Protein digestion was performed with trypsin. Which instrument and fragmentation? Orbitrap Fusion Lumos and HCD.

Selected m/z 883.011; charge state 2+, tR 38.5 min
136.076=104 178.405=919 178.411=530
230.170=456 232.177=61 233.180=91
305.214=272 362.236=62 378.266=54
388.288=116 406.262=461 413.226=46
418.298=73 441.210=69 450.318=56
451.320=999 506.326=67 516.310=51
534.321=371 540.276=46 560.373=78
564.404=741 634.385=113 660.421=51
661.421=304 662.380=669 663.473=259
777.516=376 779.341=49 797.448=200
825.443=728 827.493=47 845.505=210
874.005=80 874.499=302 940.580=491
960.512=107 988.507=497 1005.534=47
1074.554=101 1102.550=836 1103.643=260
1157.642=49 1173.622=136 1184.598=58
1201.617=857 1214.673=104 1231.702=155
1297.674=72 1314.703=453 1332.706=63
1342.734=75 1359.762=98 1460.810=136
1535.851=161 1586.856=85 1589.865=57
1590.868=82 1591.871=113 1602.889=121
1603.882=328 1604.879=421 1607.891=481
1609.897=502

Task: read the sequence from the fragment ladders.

Precursor m/z = 883.011, charge = 2+, neutral mass = 1764.007 Da.

The y-ion series, read from the C-terminus, with a start of 19.018 (water plus a proton):
y1 451.320: +432.302 = K(+304.21)
y2 564.404: +113.084 = L/I
y3 663.473: +99.069 = V
y4 777.516: +114.043 = N
y5 940.580: +163.064 = Y
y6 1103.643: +163.063 = Y
y7 1231.702: +128.059 = Q
y8 1359.762: +128.060 = Q
End of the y ladder to MH+: 405.25 = T with the terminal +304.21

With a proton (1.007) as the starting point, the b ladder from the N-terminus reads:
b1 406.262: +405.255 = T with the terminal +304.21
b2 534.321: +128.059 = Q
b3 662.380: +128.059 = Q
b4 825.443: +163.063 = Y
b5 988.507: +163.064 = Y
b6 1102.550: +114.043 = N
b7 1201.617: +99.067 = V
b8 1314.703: +113.086 = L/I
MH+ less water exceeds the last b ion by 432.30, corresponding to K(+304.21)

Match = [TMTpro]-TQQYYNVLK[TMTpro], mass (calc.) = 1764.007 Da. The masses do not tell L from I, so that choice is not read from the ladders.

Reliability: confident
Labelled peaks: 451.320 is y1, 1201.617 is b7, 1102.550 is b6, 564.404 is y2, 825.443 is b4, 662.380 is b3, 988.507 is b5, 940.580 is y5, 406.262 is b1, 1314.703 is b8, 777.516 is y4, 534.321 is b2, 874.499 is prec-NH3++, 305.214 is tag ion, 1103.643 is y6, 663.473 is y3, 797.448 is a4, 1231.702 is y7, 1173.622 is a7, 634.385 is a3, 960.512 is a5, 1214.673 is y7-NH3, 136.076 is Imm-Y, 1074.554 is a6, 1359.762 is y8, 874.005 is prec-H2O++, 1342.734 is y8-NH3, 1297.674 is b8-NH3, 506.326 is a2, 1184.598 is b7-NH3, 378.266 is a1, 516.310 is b2-H2O